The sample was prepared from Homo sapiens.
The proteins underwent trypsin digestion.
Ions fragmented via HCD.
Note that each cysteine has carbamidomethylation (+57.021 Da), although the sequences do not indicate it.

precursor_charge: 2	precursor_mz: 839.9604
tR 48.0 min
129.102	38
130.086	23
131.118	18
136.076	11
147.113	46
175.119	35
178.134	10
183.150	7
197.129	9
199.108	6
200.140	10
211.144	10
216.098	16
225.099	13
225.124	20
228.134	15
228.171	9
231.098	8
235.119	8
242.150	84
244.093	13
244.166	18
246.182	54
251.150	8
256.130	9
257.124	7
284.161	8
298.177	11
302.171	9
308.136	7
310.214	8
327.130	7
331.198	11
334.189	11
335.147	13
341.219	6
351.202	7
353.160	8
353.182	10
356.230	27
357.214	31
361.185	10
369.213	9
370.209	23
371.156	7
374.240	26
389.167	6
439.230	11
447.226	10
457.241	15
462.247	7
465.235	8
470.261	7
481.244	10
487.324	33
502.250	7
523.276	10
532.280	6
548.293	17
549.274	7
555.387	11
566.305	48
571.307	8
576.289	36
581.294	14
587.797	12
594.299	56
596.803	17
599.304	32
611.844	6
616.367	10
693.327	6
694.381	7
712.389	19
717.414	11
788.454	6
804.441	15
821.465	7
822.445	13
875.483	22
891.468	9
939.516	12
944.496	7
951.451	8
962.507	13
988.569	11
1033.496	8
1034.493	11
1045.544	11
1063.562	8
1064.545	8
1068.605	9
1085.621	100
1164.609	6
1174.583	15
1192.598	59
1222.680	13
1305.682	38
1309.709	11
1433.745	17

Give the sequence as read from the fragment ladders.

Precursor m/z 839.9604, charge 2+, neutral mass 1677.906 Da.

Stepping through the y ions from the C-terminus, beginning from water plus a proton (19.018):
y1 147.113: +128.095 = K
y2 246.182: +99.069 = V
y3 374.240: +128.058 = Q
y4 487.324: +113.084 = L/I
y5 616.367: +129.043 = tentatively E
y6 717.414: +101.047 = T
y7 788.454: +71.040 = A
y8 875.483: +87.029 = S
y9 988.569: +113.086 = L/I
y10 1085.621: +97.052 = P
y11 1222.680: +137.059 = H
y12 1309.709: +87.029 = S
From the last y ion to the whole peptide (MH+): 369.20 = an unresolved gap

b ladder (N-terminus first), start = proton (1.007):
b2 242.150: +241.143 = perhaps L/I + Q (order unknown)
b3 370.209: +128.059 = Q
b4 457.241: +87.032 = S
b5 594.299: +137.058 = H
b7 804.441: +210.142 = perhaps L/I + P (order unknown)
b8 891.468: +87.027 = S
b9 962.507: +71.039 = A
b10 1063.562: +101.055 = T
b11 1192.598: +129.036 = tentatively E
b12 1305.682: +113.084 = L/I
b13 1433.745: +128.063 = Q
Final b -> MH+ less water: 227.16 = perhaps A + R, or K + V (order unknown)

Sequence with mass gaps: [gap 241.143]QSHPLSAT[gap 129.036]LQVK. Each L may be isoleucine.

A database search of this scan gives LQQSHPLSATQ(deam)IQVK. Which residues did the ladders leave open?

241.143 = LQ (calculated 241.143)
129.036 = Q(deam) (calculated 129.043)
Its calculated mass is 1677.905 Da, and the precursor gives 1677.906.

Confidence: 0.99
What each peak is: 129.102 = y1-H2O; 130.086 = y1-NH3; 147.113 = y1; 183.150 = int(PL-CO); 200.140 = int(QV-CO); 211.144 = int(PL); 216.098 = int(QS); 225.099 = int(SH); 225.124 = b2-NH3; 228.134 = int(QV); 228.171 = y2-H2O; 231.098 = int(TQ(deam)); 235.119 = int(HP); 242.150 = b2; 246.182 = y2; 257.124 = int(QQ); 298.177 = int(PLS); 335.147 = int(QSH-H2O); 341.219 = int(IQV); 353.160 = int(QSH); 353.182 = b3-NH3; 356.230 = y3-H2O; 357.214 = y3-NH3; 369.213 = int(PLSA); 370.209 = b3; 374.240 = y3; 389.167 = int(SATQ(deam)); 439.230 = b4-H2O; 457.241 = b4; 470.261 = int(Q(deam)IQV); 487.324 = y4; 523.276 = b10-H2O(2+); 532.280 = b10(2+); 566.305 = a5; 576.289 = b5-H2O; 587.797 = b11-H2O(2+); 594.299 = b5; 596.803 = b11(2+); 599.304 = int(PLSATQ(deam)); 611.844 = y11(2+); 616.367 = y5; 717.414 = y6; 788.454 = y7; 804.441 = b7; 875.483 = y8; 891.468 = b8; 944.496 = b9-H2O; 962.507 = b9; 988.569 = y9; 1045.544 = b10-H2O; 1063.562 = b10; 1068.605 = y10-NH3; 1085.621 = y10; 1164.609 = a11; 1174.583 = b11-H2O; 1192.598 = b11; 1222.680 = y11; 1305.682 = b12; 1309.709 = y12; 1433.745 = b13